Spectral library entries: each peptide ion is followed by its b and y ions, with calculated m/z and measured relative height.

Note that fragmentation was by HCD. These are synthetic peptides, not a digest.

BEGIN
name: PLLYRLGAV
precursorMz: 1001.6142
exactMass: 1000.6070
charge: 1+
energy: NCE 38
| M/Z | RelativeIntensity | assignment |
| ---: | ---: | ---: |
| 118.0863 | 1 | y1 |
| 211.1441 | 100 | b2 |
| 324.2282 | 62 | b3 |
| 359.2289 | 3 | y4 |
| 487.2915 | 9 | b4 |
| 515.3300 | 8 | y5 |
| 643.3926 | 29 | b5 |
| 678.3933 | 6 | y6 |
| 756.4767 | 2 | b6 |
| 791.4774 | 6 | y7 |
| 813.4981 | 4 | b7 |
| 884.5353 | 6 | b8 |
| 904.5615 | 3 | y8 |
END

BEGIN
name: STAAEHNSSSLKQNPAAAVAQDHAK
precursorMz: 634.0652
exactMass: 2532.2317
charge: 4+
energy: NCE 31
| M/Z | RelativeIntensity | assignment |
| ---: | ---: | ---: |
| 147.1128 | 4 | y1 |
| 189.0870 | 68 | b2 |
| 218.1499 | 3 | y2 |
| 260.1241 | 3 | b3 |
| 331.1612 | 3 | b4 |
| 335.1694 | 12 | y6 2+ |
| 355.2088 | 10 | y3 |
| 384.7036 | 14 | y7 2+ |
| 420.2221 | 8 | y8 2+ |
| 455.7407 | 6 | y9 2+ |
| 470.2358 | 10 | y4 |
| 485.8989 | 7 | b14 3+ |
| 518.2499 | 7 | b15 3+ |
| 539.7856 | 8 | y11 2+ |
| 541.9289 | 13 | b16 3+ |
| 565.6079 | 7 | b17 3+ |
| 598.2944 | 20 | y5 |
| 669.3315 | 77 | y6 |
| 671.3233 | 7 | b13 2+ |
| 692.0190 | 5 | y20 3+ |
| 711.3057 | 4 | b7 |
| 724.8839 | 4 | y14 2+ |
| 728.3448 | 100 | b14 2+ |
| 735.0332 | 3 | y21 3+ |
| 758.7122 | 6 | y22 3+ |
| 768.3999 | 34 | y7 |
| 772.7036 | 2 | b23 3+ |
| 782.3913 | 22 | y23 3+ |
| 812.3897 | 16 | b16 2+ |
| 824.9419 | 2 | y16 2+ |
| 839.4370 | 31 | y8 |
| 847.9083 | 22 | b17 2+ |
| 883.4268 | 27 | b18 2+ |
| 910.4741 | 38 | y9 |
| 972.4017 | 3 | b10 |
| 981.5112 | 2 | y10 |
| 1078.5640 | 5 | y11 |
| 1085.4858 | 9 | b11 |
END

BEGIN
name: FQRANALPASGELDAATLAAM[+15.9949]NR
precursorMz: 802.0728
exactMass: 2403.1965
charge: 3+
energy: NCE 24
| M/Z | RelativeIntensity | assignment |
| ---: | ---: | ---: |
| 175.1190 | 1 | y1 |
| 276.1343 | 1 | b2 |
| 289.1619 | 1 | y2 |
| 436.1973 | 3 | y3 |
| 449.7483 | 1 | b8 2+ |
| 507.2344 | 9 | y4 |
| 528.7829 | 1 | b10 2+ |
| 578.2715 | 13 | y5 |
| 621.8149 | 5 | b12 2+ |
| 678.3569 | 3 | b13 2+ |
| 688.3525 | 2 | b6 |
| 691.3556 | 7 | y6 |
| 735.8704 | 4 | b14 2+ |
| 771.3890 | 6 | b15 2+ |
| 792.4033 | 12 | y7 |
| 801.4366 | 18 | b7 |
| 802.3909 | 100 | y16 2+ |
| 806.9075 | 4 | b16 2+ |
| 857.4314 | 3 | b17 2+ |
| 863.4404 | 6 | y8 |
| 934.4775 | 4 | y9 |
| 949.4919 | 1 | b19 2+ |
| 969.5265 | 2 | b9 |
| 1049.5044 | 7 | y10 |
| 1056.5585 | 2 | b10 |
| 1162.5885 | 2 | y11 |
| 1242.6226 | 3 | b12 |
END

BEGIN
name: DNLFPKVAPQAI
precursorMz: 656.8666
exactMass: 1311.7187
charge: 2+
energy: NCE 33
| M/Z | RelativeIntensity | assignment |
| ---: | ---: | ---: |
| 132.1019 | 17 | y1 |
| 203.1390 | 21 | y2 |
| 230.0771 | 100 | b2 |
| 343.1612 | 44 | b3 |
| 428.2504 | 24 | y4 |
| 490.2296 | 7 | b4 |
| 499.2875 | 6 | y5 |
| 814.4457 | 6 | b7 |
| 823.5036 | 40 | y8 |
| 885.4828 | 14 | b8 |
| 970.5720 | 13 | y9 |
| 1110.5942 | 7 | b10 |
END

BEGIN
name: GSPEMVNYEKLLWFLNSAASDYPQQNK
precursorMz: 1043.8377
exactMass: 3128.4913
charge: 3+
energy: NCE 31
| M/Z | RelativeIntensity | assignment |
| ---: | ---: | ---: |
| 131.0815 | 1 | y2 2+ |
| 145.0608 | 1 | b2 |
| 147.1128 | 4 | y1 |
| 242.1135 | 2 | b3 |
| 261.1557 | 19 | y2 |
| 307.6665 | 1 | y5 2+ |
| 371.1561 | 9 | b4 |
| 389.2143 | 12 | y3 |
| 502.1966 | 12 | b5 |
| 517.2729 | 5 | y4 |
| 561.2647 | 2 | y10 2+ |
| 601.2650 | 11 | b6 |
| 614.3256 | 100 | y5 |
| 715.3079 | 3 | b7 |
| 774.3818 | 3 | b13 2+ |
| 777.3890 | 35 | y6 |
| 847.9160 | 3 | b14 2+ |
| 878.3713 | 3 | b8 |
| 892.4159 | 13 | y7 |
| 979.4479 | 29 | y8 |
| 1050.4851 | 33 | y9 |
| 1121.5222 | 19 | y10 |
| 1135.5088 | 2 | b10 |
| 1208.5542 | 17 | y11 |
| 1248.5929 | 7 | b11 |
| 1322.5972 | 18 | y12 |
| 1361.6770 | 11 | b12 |
| 1435.6812 | 10 | y13 |
| 1547.7562 | 4 | b13 |
| 1582.7496 | 4 | y14 |
END

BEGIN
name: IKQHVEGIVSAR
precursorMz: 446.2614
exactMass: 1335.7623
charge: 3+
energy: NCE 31
| M/Z | RelativeIntensity | assignment |
| ---: | ---: | ---: |
| 175.1190 | 29 | y1 |
| 216.6319 | 6 | y4 2+ |
| 242.1863 | 5 | b2 |
| 246.1561 | 9 | y2 |
| 254.1555 | 7 | b4 2+ |
| 303.6897 | 6 | b5 2+ |
| 333.1881 | 71 | y3 |
| 368.2110 | 10 | b6 2+ |
| 370.2449 | 3 | b3 |
| 396.7218 | 13 | b7 2+ |
| 432.2565 | 100 | y4 |
| 453.2638 | 8 | b8 2+ |
| 484.2696 | 38 | y9 2+ |
| 502.7980 | 2 | b9 2+ |
| 507.3038 | 25 | b4 |
| 545.3406 | 13 | y5 |
| 548.2989 | 12 | y10 2+ |
| 602.3621 | 89 | y6 |
| 606.3722 | 5 | b5 |
| 612.3464 | 81 | y11 2+ |
| 731.4046 | 94 | y7 |
| 735.4148 | 3 | b6 |
| 792.4363 | 16 | b7 |
| 830.4730 | 43 | y8 |
| 905.5203 | 9 | b8 |
| 967.5320 | 28 | y9 |
| 1095.5906 | 3 | y10 |
END

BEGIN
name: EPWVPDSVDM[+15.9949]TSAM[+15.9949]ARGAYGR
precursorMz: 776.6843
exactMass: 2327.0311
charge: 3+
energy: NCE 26
| M/Z | RelativeIntensity | assignment |
| ---: | ---: | ---: |
| 175.1190 | 1 | y1 |
| 413.1819 | 5 | b3 |
| 466.2408 | 14 | y4 |
| 512.2504 | 7 | b4 |
| 523.2623 | 1 | y5 |
| 652.2977 | 4 | y12 2+ |
| 709.8112 | 2 | y13 2+ |
| 759.3454 | 5 | y14 2+ |
| 802.8614 | 8 | y15 2+ |
| 860.3749 | 4 | y16 2+ |
| 908.9012 | 100 | y17 2+ |
| 958.4355 | 5 | y18 2+ |
| 1051.4751 | 3 | y19 2+ |
END

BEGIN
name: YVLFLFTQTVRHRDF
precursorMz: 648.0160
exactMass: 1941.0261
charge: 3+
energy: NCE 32
| M/Z | RelativeIntensity | assignment |
| ---: | ---: | ---: |
| 166.0863 | 14 | y1 |
| 263.1390 | 30 | b2 |
| 376.2231 | 6 | b3 |
| 580.3020 | 7 | y9 2+ |
| 653.8362 | 26 | y10 2+ |
| 710.3782 | 40 | y11 2+ |
| 783.9124 | 49 | y12 2+ |
| 840.4545 | 100 | y13 2+ |
| 889.9886 | 6 | y14 2+ |
END

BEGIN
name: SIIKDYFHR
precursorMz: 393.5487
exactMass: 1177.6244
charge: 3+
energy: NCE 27
| M/Z | RelativeIntensity | assignment |
| ---: | ---: | ---: |
| 156.5926 | 5 | y2 2+ |
| 175.1190 | 21 | y1 |
| 201.1234 | 23 | b2 |
| 230.1268 | 3 | y3 2+ |
| 311.6584 | 7 | y4 2+ |
| 312.1779 | 32 | y2 |
| 314.2074 | 1 | b3 |
| 369.1719 | 6 | y5 2+ |
| 433.2194 | 86 | y6 2+ |
| 442.3024 | 1 | b4 |
| 459.2463 | 23 | y3 |
| 489.7614 | 79 | y7 2+ |
| 546.3035 | 4 | y8 2+ |
| 557.3293 | 7 | b5 |
| 622.3096 | 30 | y4 |
| 720.3926 | 4 | b6 |
| 737.3365 | 100 | y5 |
| 865.4315 | 18 | y6 |
| 978.5156 | 1 | y7 |
END